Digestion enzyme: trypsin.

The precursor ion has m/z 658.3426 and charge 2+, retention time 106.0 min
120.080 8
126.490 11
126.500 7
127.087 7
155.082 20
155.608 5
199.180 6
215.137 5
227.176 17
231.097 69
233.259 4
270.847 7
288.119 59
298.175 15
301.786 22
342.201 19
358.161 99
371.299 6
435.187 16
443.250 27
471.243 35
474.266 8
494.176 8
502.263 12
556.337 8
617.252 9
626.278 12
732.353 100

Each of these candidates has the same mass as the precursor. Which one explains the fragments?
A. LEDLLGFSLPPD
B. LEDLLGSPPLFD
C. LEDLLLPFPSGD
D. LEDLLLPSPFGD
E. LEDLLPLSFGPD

It's E: LEDLLPLSFGPD. Number of matched b and y ions: 4 for A, 3 for B, 3 for C, 4 for D and 6 for E.

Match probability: 0.99
Peak identities:
- F immonium, 120.080
- internal GP-CO, 127.087
- internal GP, 155.082
- internal LL-CO, 199.180
- a2, 215.137
- internal LL, 227.176
- y2, 231.097
- y3, 288.119
- internal PLS, 298.175
- internal DLL, 342.201
- b3, 358.161
- y4, 435.187
- a4, 443.250
- b4, 471.243
- internal PLSFG, 502.263
- y7, 732.353